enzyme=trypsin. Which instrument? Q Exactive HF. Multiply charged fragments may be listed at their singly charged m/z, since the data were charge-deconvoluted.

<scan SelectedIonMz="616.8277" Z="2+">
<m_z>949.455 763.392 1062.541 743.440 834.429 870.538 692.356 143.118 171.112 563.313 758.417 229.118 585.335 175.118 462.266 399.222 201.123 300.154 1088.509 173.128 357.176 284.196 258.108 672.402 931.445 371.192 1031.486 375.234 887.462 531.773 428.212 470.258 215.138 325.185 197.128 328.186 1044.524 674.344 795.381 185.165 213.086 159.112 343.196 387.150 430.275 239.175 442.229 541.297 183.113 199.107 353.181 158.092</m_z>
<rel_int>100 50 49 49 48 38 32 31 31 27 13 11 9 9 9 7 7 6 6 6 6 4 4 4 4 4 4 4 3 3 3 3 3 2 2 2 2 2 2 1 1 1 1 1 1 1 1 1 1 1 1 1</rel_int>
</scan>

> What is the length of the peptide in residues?
12 residues long.

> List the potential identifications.
AVIDAAETSSLR, probability 99%

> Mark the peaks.
mz,ion
175.118,y(1)
375.234,y(3)
462.266,y(4)
563.313,y(5)
692.356,y(6)
763.392,y(7)
834.429,y(8)
949.455,y(9)
1062.541,y(10)
531.773,y(10)++
171.112,b(2)
284.196,b(3)
399.222,b(4)
470.258,b(5)
541.297,b(6)
158.092,y(1)-NH3
674.344,y(6)-H2O
931.445,y(9)-H2O
1044.524,y(10)-H2O
143.118,a(2)
173.128,internal-SL-CO
183.113,internal-SL-H2O
201.123,internal-SL
229.118,internal-ID
258.108,internal-DAA
300.154,internal-IDA
328.186,internal-VID
371.192,internal-IDAA
387.150,internal-DAAE

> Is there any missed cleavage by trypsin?
No missed sites.

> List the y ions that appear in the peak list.
y1, y3, y4, y5, y6, y7, y8, y9 and y10.